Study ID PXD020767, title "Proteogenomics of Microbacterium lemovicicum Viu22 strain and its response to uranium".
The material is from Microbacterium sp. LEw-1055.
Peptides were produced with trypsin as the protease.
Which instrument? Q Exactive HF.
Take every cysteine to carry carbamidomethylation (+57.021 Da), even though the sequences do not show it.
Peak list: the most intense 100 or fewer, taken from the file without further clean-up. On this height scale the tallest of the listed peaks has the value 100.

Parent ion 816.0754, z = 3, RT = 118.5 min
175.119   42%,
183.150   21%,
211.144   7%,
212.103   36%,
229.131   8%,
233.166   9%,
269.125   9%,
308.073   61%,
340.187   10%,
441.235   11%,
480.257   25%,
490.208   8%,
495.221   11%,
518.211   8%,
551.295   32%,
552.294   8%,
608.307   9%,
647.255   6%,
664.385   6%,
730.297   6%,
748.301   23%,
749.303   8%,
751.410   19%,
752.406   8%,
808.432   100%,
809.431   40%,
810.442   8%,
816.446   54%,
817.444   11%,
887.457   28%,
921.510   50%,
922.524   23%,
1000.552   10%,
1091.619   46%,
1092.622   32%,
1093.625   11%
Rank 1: M(ox)CPIETPEGPNIGLIGSLASFAR - 99%
Formula: C106H172N28O34S2
Error: +0.5 ppm
From protein: DNA-directed RNA polymerase subunit beta (rpoB, A0A2T7WJE0)
Order not fixed by the main ion series: M1-C2, P3-I4, P7-I12, G13-L14, S20-A22
Labelled peaks: 175.119 y1 | 480.257 y4 | 551.295 y5 | 664.385 y6 | 751.410 y7 | 808.432 y8 | 921.510 y9 | 1091.619 y11 | 308.073 b2 | 518.211 b4 | 647.255 b5 | 748.301 b6 | 229.131 y2-NH3 | 730.297 b6-H2O | 183.150 int PI-CO | 211.144 int PI | 212.103 int PN | 269.125 int GPN | 340.187 int PIE | 441.235 int PIET | 495.221 int PEGPN | 608.307 int PEGPNI | 552.294 y5 iso1 | 749.303 b6 iso1 | 809.431 y8 iso1 | 1092.622 y11 iso1 | 1093.625 y11 iso2